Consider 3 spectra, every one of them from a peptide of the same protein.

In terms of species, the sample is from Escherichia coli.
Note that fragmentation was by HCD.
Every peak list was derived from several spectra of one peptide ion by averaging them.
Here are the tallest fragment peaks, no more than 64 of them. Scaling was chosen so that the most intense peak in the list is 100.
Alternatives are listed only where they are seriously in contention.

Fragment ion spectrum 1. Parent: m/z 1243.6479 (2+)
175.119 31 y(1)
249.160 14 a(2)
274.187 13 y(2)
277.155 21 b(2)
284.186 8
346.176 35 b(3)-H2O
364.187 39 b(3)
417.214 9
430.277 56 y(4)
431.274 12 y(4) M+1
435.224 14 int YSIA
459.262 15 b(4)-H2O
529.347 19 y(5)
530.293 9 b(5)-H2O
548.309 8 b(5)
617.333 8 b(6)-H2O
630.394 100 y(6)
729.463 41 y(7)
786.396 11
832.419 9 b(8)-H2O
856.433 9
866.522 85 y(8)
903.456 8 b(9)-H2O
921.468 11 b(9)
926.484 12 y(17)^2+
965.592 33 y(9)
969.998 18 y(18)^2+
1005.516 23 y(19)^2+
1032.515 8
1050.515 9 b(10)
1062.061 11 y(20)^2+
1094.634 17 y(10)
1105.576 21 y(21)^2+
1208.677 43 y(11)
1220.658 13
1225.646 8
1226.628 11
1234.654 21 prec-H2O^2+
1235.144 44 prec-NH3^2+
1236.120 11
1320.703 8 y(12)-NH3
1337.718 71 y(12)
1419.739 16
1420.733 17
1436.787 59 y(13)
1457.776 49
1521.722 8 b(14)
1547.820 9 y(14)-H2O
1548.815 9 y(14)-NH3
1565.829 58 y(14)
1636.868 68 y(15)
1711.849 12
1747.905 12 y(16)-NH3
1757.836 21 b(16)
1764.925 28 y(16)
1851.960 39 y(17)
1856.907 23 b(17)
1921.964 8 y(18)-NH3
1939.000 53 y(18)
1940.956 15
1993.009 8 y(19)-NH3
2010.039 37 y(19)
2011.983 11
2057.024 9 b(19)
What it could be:
  LYSIASSQAEVENEVHVTVGVVR 99%

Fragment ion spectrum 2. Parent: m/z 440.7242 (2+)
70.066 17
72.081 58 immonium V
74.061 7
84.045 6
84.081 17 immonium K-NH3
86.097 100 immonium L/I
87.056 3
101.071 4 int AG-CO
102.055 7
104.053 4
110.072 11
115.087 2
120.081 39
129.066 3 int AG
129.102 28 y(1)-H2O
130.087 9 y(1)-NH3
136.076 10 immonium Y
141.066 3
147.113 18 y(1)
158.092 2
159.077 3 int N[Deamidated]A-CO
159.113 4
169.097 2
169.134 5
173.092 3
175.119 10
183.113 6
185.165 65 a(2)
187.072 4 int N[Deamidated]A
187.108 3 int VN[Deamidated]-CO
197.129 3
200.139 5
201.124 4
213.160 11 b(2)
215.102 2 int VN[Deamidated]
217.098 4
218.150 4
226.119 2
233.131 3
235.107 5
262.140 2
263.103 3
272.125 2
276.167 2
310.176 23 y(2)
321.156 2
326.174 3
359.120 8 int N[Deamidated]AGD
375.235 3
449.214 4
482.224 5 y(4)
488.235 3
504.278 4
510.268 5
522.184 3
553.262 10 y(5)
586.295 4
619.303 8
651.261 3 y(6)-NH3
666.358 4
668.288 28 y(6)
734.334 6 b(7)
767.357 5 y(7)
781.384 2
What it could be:
  LVN[Deamidated]AGDYK 99%

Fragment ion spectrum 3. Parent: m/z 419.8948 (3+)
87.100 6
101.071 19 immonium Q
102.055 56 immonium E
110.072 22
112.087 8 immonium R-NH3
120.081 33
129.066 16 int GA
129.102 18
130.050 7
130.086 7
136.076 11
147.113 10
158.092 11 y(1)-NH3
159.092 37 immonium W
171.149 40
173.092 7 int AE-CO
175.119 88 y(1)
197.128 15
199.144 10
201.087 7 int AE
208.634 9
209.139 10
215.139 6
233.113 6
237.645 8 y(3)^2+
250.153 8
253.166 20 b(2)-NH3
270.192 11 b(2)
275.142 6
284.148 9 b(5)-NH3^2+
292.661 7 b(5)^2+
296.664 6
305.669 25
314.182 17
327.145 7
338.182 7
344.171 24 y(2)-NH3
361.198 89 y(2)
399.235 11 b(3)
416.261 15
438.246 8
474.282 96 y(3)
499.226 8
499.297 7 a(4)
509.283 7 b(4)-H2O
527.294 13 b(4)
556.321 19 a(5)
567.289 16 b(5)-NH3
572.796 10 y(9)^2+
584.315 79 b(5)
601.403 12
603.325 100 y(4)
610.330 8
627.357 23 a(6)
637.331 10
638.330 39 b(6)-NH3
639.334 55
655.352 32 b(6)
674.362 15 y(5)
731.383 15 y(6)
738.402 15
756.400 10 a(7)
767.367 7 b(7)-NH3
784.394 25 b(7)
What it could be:
  LREQGAELWR 99%

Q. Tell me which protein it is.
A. Sulfite reductase [NADPH] flavoprotein alpha-component (cysJ, P38038).

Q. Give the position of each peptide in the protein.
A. LVNAGDYK (95-102), LYSIASSQAEVENEVHVTVGVVR (387-409), LREQGAELWR (532-541).

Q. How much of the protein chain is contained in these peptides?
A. Together they cover 41 out of 599 residues (7%).